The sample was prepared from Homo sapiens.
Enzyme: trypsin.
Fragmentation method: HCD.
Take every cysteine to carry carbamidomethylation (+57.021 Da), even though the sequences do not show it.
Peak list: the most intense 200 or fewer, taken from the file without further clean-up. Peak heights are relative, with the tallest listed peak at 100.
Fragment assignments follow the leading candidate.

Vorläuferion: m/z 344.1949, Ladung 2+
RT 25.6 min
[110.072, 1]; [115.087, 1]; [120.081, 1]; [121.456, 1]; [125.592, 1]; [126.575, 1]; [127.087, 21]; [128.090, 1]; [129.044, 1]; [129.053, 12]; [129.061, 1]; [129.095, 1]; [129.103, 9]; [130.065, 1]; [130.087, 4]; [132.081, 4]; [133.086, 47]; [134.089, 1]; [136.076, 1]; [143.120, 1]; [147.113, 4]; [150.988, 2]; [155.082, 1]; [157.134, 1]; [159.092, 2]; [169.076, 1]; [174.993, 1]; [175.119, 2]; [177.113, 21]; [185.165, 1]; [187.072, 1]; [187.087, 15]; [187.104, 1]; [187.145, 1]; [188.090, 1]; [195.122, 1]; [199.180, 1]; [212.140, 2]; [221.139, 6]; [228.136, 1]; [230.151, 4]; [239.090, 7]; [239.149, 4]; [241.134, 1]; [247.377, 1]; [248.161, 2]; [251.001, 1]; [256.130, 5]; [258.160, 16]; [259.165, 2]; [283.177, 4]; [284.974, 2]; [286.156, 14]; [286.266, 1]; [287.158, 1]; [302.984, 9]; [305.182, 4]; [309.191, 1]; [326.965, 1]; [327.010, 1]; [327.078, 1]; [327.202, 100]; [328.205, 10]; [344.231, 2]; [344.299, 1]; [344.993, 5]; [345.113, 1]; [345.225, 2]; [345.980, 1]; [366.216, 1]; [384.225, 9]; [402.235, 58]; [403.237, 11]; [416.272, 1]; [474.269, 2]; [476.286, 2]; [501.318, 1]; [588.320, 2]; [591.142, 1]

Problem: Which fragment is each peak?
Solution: 147.113 y1 +K, 248.161 y2 +T, 305.182 y3 +G, 402.235 y4 +P, 588.320 y5 +W, 286.156 b2 +VW, 129.103 y1-H2O, 130.087 y1-NH3, 230.151 y2-H2O, 384.225 y4-H2O, 258.160 a2, 256.130 int. PGT, 159.092 immonium W, 259.165 a2 M+1, 287.158 b2 M+1, 403.237 y4 M+1

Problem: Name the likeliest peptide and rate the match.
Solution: VWPGTK (confident, 99%)

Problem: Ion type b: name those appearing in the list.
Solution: b2.

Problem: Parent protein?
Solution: Large ribosomal subunit protein uL3m (MRPL3, P09001), residues 251 to 256.

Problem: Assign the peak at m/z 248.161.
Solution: At m/z 248.161: y2, corresponding to the last 2 residues (TK), charge 1+.

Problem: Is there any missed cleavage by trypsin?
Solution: The peptide contains none.